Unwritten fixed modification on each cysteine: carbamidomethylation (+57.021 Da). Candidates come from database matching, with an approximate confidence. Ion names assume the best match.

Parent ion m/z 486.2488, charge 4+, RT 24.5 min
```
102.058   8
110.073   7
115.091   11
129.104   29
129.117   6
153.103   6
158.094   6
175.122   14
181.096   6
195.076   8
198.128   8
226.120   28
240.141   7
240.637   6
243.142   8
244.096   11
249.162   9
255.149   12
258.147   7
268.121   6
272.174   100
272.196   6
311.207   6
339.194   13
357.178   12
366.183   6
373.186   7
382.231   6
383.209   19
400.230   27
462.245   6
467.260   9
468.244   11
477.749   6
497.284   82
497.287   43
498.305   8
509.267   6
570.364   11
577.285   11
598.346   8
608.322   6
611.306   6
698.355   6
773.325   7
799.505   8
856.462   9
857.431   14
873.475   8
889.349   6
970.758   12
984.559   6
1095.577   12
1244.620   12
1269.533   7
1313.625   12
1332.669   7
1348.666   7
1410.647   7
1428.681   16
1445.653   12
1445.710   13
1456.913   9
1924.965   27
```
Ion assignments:
272.174	y2
497.284	y4
226.120	PQ internal
400.230	y3
383.209	y3-NH3
1428.681	b12-NH3
1445.710	b12
255.149	y2-NH3
357.178	LNE internal
1244.620	b10
1313.625	b11-H2O
1095.577	b9-H2O
468.244	b4-NH3
570.364	a5
467.260	b4-H2O
243.142	b4++
598.346	b5
258.147	EK internal
698.355	y6
158.094	y1-NH3
240.637	y4-NH3++
Peptide call: KLNELEEKEMSNPQPR - high
Elemental formula: C81H136N24O29S; Calculated monoisotopic mass: 1940.9626 Da; Precursor mass error: +1.8 ppm; Bonds covered: 6 of 15; From protein: Guanylate cyclase activator 2B (Guca2b, O09051); Residues: 38-53; Organism: Mus musculus; Neutral mass: 1940.966 Da; Residues whose order the peaks leave open: K1-E4, E6-M10, S11-N12, P15-R16

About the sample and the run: This sample is of Mus musculus origin. Experimental condition: material: urine. Proteins were proteolysed with trypsin. Measurements were performed with TripleTOF 5600 as the instrument.